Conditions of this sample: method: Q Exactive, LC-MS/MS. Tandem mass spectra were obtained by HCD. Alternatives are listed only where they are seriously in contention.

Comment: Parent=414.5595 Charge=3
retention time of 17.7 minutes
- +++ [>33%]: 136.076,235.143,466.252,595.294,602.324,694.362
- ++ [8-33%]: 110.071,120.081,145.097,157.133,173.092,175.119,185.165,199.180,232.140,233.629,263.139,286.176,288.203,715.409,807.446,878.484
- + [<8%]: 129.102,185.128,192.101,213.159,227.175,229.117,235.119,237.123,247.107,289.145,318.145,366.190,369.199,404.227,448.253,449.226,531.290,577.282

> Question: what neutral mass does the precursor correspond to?
Multiplying (m/z − 1.00728) by 3 gives a neutral mass of 1240.657 Da.

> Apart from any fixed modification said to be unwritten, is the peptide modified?
No, none to report.

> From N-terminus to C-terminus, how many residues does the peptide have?
Peptide length = 11 residues.

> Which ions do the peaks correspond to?
ion	m/z
y1 +R	175.119
y2 +G	232.140
y3 +H	369.199
y4 +P	466.252
y4^2+	233.629
y5 +E	595.294
y6 +V	694.362
y7 +L	807.446
y7^2+	404.227
y8 +A	878.484
b2 +VY	263.139
y4-NH3	449.226
y5-H2O	577.282
y5-H2O^2+	289.145
a2	235.143
TA-CO internal	145.097
AL-CO internal	157.133
TA internal	173.092
AL internal	185.128
LV-CO internal	185.165
LV internal	213.159
VE internal	229.117
PH internal	235.119
TAL internal	286.176
immonium H	110.071
immonium Y	136.076

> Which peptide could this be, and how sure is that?
VYTALVEPHGR 0.99

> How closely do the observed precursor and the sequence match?
Theoretical m/z = 414.5594, thus error = +0.2 ppm.

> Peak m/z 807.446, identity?
Peak at m/z 807.446, assigned y7: the last 7 residues (LVEPHGR), charge 1+.

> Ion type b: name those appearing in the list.
b2.